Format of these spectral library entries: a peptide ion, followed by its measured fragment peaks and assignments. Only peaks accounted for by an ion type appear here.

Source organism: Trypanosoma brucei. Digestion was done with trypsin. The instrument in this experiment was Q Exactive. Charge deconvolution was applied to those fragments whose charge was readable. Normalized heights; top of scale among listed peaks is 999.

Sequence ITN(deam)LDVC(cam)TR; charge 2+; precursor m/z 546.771
133.044 Th / 15 [Imm-C(cam)]
158.093 Th / 23 [y1-NH3]
175.119 Th / 118 [y1]
187.144 Th / 454 [a2]
197.129 Th / 50 [b2-H2O]
199.071 Th / 28 [internal TN(deam)-H2O]
201.124 Th / 146 [internal N(deam)L-CO]
215.139 Th / 220 [b2]
217.082 Th / 68 [internal TN(deam)]
229.118 Th / 44 [internal N(deam)L]
260.108 Th / 23 [internal VC(cam)]
276.167 Th / 37 [y2]
302.172 Th / 49 [a3]
312.156 Th / 16 [b3-H2O]
330.165 Th / 34 [b3]
344.145 Th / 34 [internal N(deam)LD]
419.172 Th / 27 [y3-NH3]
436.198 Th / 126 [y3]
439.707 Th / 12 [y7²⁺]
445.196 Th / 18 [internal TN(deam)LD]
518.244 Th / 11 [y4-NH3]
535.266 Th / 297 [y4]
650.290 Th / 742 [y5]
763.373 Th / 349 [y6]
861.380 Th / 92 [y7-NH3]
878.404 Th / 999 [y7]
961.442 Th / 46 [y8-H2O]
962.432 Th / 49 [y8-NH3]
979.452 Th / 532 [y8]
Match confidence: confident, 99%

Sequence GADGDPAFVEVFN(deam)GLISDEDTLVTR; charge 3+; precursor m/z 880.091
101.071 Th / 27 [a2]
102.056 Th / 15 [Imm-E]
120.081 Th / 195 [Imm-F]
129.066 Th / 29 [b2]
169.097 Th / 56 [internal PA]
171.113 Th / 40 [internal GL]
173.056 Th / 19 [internal DG]
173.129 Th / 129 [internal IS-CO]
175.119 Th / 94 [y1]
201.124 Th / 133 [internal IS]
203.066 Th / 20 [internal SD]
229.119 Th / 80 [internal VE]
244.094 Th / 30 [b3]
276.166 Th / 68 [y2]
286.141 Th / 116 [internal N(deam)GL]
288.084 Th / 41 [internal DGD]
316.166 Th / 67 [internal PAF]
320.125 Th / 22 [internal FN(deam)G]
371.229 Th / 51 [internal GLIS]
375.236 Th / 64 [y3]
376.187 Th / 19 [internal FVE]
398.132 Th / 23 [b5-H2O]
399.224 Th / 117 [internal N(deam)GLI]
415.237 Th / 51 [internal PAFV]
416.141 Th / 73 [b5]
488.318 Th / 35 [y4]
544.280 Th / 120 [internal PAFVE]
584.232 Th / 44 [b7]
589.369 Th / 162 [y5]
704.398 Th / 103 [y6]
731.298 Th / 82 [b8]
815.416 Th / 23 [y7-H2O]
830.361 Th / 101 [b9]
833.445 Th / 144 [y7]
948.467 Th / 251 [y8]
959.413 Th / 71 [b10]
1017.477 Th / 65 [y9-H2O]
1035.496 Th / 999 [y9]
1058.482 Th / 50 [b11]
1148.579 Th / 342 [y10]
1205.533 Th / 20 [b12]
1318.668 Th / 37 [y12]
1377.593 Th / 67 [b14]
1433.709 Th / 55 [y13]
1580.785 Th / 50 [y14]
Match confidence: confident, 98%

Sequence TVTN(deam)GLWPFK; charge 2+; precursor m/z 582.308
120.081 Th / 136 [Imm-F]
129.103 Th / 118 [y1-H2O]
130.087 Th / 51 [y1-NH3]
143.119 Th / 16 [internal GL-CO]
147.113 Th / 112 [y1]
159.092 Th / 91 [Imm-W]
171.114 Th / 15 [internal GL]
173.129 Th / 999 [a2]
201.124 Th / 243 [b2]
217.135 Th / 43 [internal PF-CO]
245.129 Th / 46 [internal PF]
294.182 Th / 56 [y2]
302.172 Th / 16 [b3]
373.227 Th / 16 [y3-H2O]
387.189 Th / 20 [internal TN(deam)GL]
391.235 Th / 434 [y3]
472.217 Th / 15 [internal N(deam)GLW]
577.315 Th / 96 [y4]
747.424 Th / 90 [y6]
862.447 Th / 133 [y7]
945.492 Th / 20 [y8-H2O]
963.494 Th / 410 [y8]
Match confidence: confident, 99%